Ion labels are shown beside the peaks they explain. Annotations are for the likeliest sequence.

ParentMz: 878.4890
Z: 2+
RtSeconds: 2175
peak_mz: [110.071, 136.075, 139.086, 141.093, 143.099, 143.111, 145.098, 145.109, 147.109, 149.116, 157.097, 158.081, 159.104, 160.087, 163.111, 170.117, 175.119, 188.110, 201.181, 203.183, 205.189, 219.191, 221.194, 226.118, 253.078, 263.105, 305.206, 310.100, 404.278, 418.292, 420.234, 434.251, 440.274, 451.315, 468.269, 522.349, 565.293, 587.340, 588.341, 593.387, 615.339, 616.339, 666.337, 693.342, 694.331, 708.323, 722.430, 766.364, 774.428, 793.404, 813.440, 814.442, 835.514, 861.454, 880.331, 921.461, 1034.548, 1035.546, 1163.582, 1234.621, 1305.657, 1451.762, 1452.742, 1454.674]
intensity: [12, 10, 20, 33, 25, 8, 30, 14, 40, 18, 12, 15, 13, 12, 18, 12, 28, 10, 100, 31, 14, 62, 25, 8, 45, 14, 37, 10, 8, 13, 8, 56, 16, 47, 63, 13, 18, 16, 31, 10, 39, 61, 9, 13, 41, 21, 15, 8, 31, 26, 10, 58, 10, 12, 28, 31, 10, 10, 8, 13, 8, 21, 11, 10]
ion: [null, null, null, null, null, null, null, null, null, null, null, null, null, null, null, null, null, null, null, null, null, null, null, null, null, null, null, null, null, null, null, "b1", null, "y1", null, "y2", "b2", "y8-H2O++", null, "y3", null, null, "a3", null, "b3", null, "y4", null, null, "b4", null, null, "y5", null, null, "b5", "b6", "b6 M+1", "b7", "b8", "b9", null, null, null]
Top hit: (itraq8)-EMEVQIEAAK(itraq8)
Reliability: 0.99
Calculated monoisotopic mass: 1754.9698 Da; Matched intensity: 23%; Precursor neutral mass: 1754.963 Da; Order not fixed by the main ion series: none

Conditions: Material from Penaeus vannamei was analysed. Experimental condition: material: hepatopancreas; treatment: white spot syndrome virus infection; time: 12 h post infection. Proteolysis: trypsin. These spectra were measured on Q Exactive HF.